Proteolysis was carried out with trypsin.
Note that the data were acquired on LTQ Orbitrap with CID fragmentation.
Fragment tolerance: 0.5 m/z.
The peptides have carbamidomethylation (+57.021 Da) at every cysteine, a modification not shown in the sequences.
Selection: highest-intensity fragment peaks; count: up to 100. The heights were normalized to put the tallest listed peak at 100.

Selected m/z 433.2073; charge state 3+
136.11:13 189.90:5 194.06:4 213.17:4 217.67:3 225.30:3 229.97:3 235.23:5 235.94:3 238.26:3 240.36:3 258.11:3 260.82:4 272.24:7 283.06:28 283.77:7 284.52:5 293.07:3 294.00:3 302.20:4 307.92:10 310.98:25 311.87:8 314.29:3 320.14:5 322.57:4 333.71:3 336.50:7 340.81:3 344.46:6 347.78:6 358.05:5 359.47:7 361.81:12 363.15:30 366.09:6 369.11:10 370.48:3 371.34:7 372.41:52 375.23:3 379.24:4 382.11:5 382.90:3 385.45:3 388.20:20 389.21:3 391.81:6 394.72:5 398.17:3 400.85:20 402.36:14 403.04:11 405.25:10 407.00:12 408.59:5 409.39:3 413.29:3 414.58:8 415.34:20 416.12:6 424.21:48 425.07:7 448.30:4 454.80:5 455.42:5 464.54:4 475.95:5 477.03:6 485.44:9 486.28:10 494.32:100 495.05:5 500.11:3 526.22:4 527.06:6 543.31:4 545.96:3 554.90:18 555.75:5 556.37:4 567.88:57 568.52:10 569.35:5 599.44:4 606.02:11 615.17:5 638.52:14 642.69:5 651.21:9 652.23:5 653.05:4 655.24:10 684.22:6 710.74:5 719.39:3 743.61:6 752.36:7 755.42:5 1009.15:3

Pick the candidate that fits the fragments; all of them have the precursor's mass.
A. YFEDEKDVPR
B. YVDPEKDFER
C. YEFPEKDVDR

Option A, YFEDEKDVPR. For the b and y ions, the match counts are 14 for A, 4 for B and 5 for C.

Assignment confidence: 99%
Ion assignments:
a2 283.06
y5 2+ 307.92
b2 310.98
y6-H2O 2+ 363.15
y6 2+ 372.41
b6 2+ 407.00
y4 486.28
y8 2+ 494.32
b4 554.90
b4 isotope 555.75
y9 2+ 567.88
b5 684.22